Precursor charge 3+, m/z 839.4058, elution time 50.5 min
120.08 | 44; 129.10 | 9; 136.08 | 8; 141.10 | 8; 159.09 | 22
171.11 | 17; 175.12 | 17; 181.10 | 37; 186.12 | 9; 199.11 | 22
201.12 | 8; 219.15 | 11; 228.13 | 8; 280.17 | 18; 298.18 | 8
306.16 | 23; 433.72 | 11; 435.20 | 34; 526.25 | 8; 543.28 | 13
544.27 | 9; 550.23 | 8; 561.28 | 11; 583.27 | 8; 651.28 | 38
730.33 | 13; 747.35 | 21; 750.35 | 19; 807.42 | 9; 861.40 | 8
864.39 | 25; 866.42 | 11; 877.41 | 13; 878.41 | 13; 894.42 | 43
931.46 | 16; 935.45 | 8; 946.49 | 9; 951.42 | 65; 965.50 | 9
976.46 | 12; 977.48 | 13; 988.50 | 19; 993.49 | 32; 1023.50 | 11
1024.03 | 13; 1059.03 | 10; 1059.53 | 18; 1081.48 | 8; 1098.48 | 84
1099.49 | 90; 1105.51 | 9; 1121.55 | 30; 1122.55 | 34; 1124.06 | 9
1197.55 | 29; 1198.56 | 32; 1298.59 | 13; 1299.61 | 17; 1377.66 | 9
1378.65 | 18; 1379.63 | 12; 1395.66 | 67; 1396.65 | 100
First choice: WGNK[+57.0215]GFFVQPTVFSNVTDEMR - tentative or [+57.0215]-WGNKGFFVQPTVFSNVTDEMR - doubtful
These differ only in where the modification sits.
Neutral mass: 2515.196 Da
Fragment matches, assuming the first: 120.08 [Imm-F] | 159.09 [Imm-W] | 171.11 [int(PT-CO)] | 175.12 [y1] | 181.10 [int(PT-H2O)] | 199.11 [int(PT)] | 201.12 [int(TV)] | 228.13 [int(VQ)] | 280.17 [int(PTV-H2O)] | 298.18 [int(PTV)] | 306.16 [y2] | 435.20 [y3] | 550.23 [y4] | 561.28 [b9^2] | 583.27 [b5-NH3] | 651.28 [y5] | 730.33 [b6-NH3] | 747.35 [b6] | 750.35 [y6] | 864.39 [y7] | 877.41 [b7-NH3] | 878.41 [b7-NH3 isotope] | 894.42 [b7] | 951.42 [y8] | 965.50 [a8] | 976.46 [b8-NH3] | 993.49 [b8] | 1098.48 [y9] | 1099.49 [y9 isotope] | 1121.55 [b9] | 1122.55 [b9 isotope] | 1197.55 [y10] | 1198.56 [y10 isotope] | 1298.59 [y11] | 1395.66 [y12] | 1396.65 [y12 isotope]

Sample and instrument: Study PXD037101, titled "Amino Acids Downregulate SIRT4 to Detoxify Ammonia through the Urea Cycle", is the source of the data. In terms of species, the sample is from Mus musculus. Experimental condition: material: liver; extract: carbamyl-lysine peptide immunoenrichment. Proteins were proteolysed with trypsin. Tandem mass spectra were obtained on Orbitrap Fusion Lumos by means of HCD fragmentation.